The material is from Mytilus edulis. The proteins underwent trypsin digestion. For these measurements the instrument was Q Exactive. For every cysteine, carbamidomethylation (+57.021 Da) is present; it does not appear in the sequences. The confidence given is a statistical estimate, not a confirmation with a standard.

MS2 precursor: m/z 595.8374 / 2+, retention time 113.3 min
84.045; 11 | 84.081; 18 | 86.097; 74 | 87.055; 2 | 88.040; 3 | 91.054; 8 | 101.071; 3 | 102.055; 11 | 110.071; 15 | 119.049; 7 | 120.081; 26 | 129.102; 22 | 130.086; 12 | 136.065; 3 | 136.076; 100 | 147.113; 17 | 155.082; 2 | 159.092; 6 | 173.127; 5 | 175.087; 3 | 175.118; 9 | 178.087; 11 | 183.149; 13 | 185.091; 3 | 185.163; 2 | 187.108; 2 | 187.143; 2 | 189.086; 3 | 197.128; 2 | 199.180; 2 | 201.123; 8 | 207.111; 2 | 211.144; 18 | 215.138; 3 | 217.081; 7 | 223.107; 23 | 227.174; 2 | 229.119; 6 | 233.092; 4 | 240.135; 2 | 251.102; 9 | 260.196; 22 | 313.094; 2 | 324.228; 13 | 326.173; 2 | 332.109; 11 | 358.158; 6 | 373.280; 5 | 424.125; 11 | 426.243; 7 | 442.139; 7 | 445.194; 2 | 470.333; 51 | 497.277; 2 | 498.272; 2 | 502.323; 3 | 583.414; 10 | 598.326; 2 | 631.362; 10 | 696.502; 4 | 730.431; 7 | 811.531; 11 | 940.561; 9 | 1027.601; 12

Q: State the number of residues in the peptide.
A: Residues: 10.

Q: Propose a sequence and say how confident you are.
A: YSEDLLPLLK (prob. 99%)

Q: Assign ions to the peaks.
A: 136.076 is immonium Y, 86.097 is immonium L/I, 470.333 is y4+, 223.107 is a2+, 260.196 is y2+, 129.102 is y1-H2O+, 84.081 is immonium K-NH3, 211.144 is internal LP, 147.113 is y1+, 183.149 is internal LP-CO, 324.228 is internal LLP, 1027.601 is y9+, 130.086 is y1-NH3+, 102.055 is immonium E, 84.045 is immonium E-H2O, 332.109 is internal SED, 811.531 is y7+, 583.414 is y5+, 940.561 is y8+, 251.102 is b2+, 201.123 is internal DL-CO, 217.081 is internal SE, 358.158 is internal EDL, 229.119 is internal DL, 373.280 is y3+, 233.092 is b2-H2O+, 696.502 is y6+, 189.086 is internal SE-CO, 88.040 is immonium D, 199.180 is internal LL-CO, 227.174 is internal LL, 445.194 is internal SEDL

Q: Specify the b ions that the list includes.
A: b2.

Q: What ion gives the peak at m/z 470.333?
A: m/z 470.333 is y4+: the last 4 residues (PLLK), charge 1+.

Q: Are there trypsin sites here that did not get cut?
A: None present.